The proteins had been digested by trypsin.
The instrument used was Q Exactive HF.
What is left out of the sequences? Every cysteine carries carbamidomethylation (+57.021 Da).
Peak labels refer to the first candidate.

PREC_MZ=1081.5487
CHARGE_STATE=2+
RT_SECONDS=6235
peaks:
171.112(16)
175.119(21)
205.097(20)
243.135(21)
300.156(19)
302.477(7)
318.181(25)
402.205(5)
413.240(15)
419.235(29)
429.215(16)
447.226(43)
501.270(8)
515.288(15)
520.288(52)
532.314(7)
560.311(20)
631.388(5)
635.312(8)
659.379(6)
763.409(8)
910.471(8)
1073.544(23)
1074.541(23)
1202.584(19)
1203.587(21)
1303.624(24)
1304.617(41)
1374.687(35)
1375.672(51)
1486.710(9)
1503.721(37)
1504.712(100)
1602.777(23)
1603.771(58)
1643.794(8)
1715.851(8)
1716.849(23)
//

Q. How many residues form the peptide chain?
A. 18 residues long.

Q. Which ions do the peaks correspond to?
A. int(GL) (171.112), y(1) (175.119), b(2) (205.097), int(LE) (243.135), int(GLE) (300.156), b(3) (318.181), int(GLEL) (413.240), y(3) (419.235), b(4)-H2O (429.215), b(4) (447.226), y(4) (520.288), a(5) (532.314), b(5) (560.311), y(5) (635.312), b(6) (659.379), y(6) (763.409), y(7) (910.471), y(8) (1073.544), y(8)+i (1074.541), y(9) (1202.584), y(9)+i (1203.587), y(10) (1303.624), y(11) (1374.687), y(12)-NH3 (1486.710), y(12) (1503.721), y(13) (1602.777), y(14) (1715.851)

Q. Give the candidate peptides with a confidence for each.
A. FGLELVEATEYFKDTPFR
How sure: very strong
Runners-up: none close

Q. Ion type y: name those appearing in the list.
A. y1, y3, y4, y5, y6, y7, y8, y9, y10, y11, y12, y13 and y14.

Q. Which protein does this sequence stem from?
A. Aspartate--tRNA ligase (aspS, A0ACD4B8C9, Microbacterium maritypicum), residues 290 to 307.